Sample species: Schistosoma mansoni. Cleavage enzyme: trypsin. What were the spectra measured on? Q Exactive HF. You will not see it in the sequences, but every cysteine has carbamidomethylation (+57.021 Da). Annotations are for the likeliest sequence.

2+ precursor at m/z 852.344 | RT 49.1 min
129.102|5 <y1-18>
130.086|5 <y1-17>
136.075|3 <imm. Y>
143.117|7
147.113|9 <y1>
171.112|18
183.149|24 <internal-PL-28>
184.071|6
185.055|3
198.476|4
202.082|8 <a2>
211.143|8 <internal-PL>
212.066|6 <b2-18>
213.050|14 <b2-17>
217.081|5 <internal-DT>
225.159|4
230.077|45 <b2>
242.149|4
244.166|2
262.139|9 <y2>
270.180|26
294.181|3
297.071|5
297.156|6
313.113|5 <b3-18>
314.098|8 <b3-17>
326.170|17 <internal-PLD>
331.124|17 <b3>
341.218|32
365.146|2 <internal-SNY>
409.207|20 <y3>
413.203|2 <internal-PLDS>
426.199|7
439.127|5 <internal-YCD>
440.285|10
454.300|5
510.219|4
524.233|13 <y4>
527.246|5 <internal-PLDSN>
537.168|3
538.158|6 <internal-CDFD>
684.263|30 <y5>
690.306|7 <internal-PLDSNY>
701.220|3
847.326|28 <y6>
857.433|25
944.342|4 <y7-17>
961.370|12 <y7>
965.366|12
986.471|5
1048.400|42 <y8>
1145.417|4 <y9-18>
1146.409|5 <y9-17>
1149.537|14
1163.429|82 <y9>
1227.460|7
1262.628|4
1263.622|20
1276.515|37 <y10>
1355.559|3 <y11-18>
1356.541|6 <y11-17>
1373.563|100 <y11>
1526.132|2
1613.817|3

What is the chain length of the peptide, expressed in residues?
Peptide length = 14 residues.

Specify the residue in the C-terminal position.
Lysine, written K.

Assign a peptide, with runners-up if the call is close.
1) NDTPLDSNYCDFDK	very high
Likely co-fragmented peptide: AVVAVIYEPAQESTPK, charge 2, m/z 851.45; its peaks: 171.112 [b2], 244.166 [y2], 270.180 [b3], 341.218 [b4], 440.285 [b5], 857.433 [y8], 986.471 [y9], 1149.537 [y10], 1262.628 [y11]